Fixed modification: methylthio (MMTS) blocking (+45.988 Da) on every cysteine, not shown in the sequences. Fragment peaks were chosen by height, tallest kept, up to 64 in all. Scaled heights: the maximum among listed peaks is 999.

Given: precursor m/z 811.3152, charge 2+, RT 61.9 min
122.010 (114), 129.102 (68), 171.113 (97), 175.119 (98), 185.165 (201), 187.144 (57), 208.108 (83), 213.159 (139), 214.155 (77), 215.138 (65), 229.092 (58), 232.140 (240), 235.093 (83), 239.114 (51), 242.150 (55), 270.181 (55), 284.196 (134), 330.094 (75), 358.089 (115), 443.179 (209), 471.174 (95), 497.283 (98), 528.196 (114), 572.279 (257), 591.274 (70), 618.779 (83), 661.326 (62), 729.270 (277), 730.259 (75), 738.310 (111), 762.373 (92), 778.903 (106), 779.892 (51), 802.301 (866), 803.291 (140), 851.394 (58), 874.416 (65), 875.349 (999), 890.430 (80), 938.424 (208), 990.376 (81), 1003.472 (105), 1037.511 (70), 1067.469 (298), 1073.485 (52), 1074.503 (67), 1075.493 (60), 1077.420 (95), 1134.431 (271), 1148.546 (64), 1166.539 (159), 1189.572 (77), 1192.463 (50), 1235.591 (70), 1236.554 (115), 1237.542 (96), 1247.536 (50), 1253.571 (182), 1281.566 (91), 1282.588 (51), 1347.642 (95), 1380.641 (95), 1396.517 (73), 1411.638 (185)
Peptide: QPCLGSDPGCPQDGR - confident
Backbone bonds with an ion: 7 of 14
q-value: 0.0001
Source protein: Biotinidase (Btd, Q5FVF9)
Residues: 155-169
Organism: Rattus norvegicus
Order not shown by the fragments: Q1-P2, C3-L4, G5-S6, P8-C10, P11-D13
Marked peaks: y8 875.349, b7-H2O 729.270, y11 1134.431, y5 572.279, y2 232.140, b3-NH3 358.089, b5-NH3 528.196, y1 175.119, LG internal 171.113, b4-NH3 471.174, b2-H2O 208.108, y9 990.376, b7-NH3 730.259, y13 1396.517

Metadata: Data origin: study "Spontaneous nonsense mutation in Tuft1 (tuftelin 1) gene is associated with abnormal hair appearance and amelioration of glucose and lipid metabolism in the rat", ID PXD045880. Sample organism: Rattus norvegicus. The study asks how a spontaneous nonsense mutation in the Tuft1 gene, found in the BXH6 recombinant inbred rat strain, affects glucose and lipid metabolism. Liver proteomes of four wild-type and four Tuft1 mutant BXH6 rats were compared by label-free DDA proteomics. Digested with trypsin. Mass spectrometer Orbitrap Exploris 480, fragmentation HCD.